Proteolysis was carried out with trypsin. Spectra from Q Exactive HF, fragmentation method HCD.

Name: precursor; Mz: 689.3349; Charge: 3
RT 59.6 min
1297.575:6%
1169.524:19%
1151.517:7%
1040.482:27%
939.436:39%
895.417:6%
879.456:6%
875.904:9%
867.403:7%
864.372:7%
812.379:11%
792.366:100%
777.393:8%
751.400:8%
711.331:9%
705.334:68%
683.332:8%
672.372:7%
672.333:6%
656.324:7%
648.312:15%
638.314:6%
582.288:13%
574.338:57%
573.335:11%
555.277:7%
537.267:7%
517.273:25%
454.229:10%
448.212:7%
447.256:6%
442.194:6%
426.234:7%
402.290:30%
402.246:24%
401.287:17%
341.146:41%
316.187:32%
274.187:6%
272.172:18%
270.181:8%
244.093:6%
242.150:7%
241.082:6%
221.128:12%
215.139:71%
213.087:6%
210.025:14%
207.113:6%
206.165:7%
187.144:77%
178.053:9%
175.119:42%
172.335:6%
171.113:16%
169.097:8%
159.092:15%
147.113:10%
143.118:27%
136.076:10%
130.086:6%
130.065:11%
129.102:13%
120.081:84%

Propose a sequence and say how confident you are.
TLTPAGDLQETFSGMDQVR
Confidence: 0.99

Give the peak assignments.
- 120.081: immonium F
- 169.097: int PA
- 175.119: y1
- 187.144: a2
- 215.139: b2
- 242.150: int LQ
- 244.093: int DQ
- 274.187: y2
- 316.187: b3
- 341.146: int PAGD
- 402.246: y3
- 454.229: int PAGDL
- 517.273: y4
- 582.288: int PAGDLQ
- 638.314: b7-H2O
- 648.312: y5
- 656.324: b7
- 683.332: precursor-H2O+++
- 705.334: y6
- 751.400: b8-H2O
- 792.366: y7
- 875.904: y16++
- 879.456: b9-H2O
- 939.436: y8
- 1040.482: y9
- 1151.517: y10-H2O
- 1169.524: y10
- 1297.575: y11

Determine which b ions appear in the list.
b2, b3 and b7.

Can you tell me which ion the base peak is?
m/z 792.366 is identified as y7, representing the last 7 residues (SGMDQVR), charge 1+.

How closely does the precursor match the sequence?
The deviation from the calculated m/z of 689.3335 is +2.1 ppm.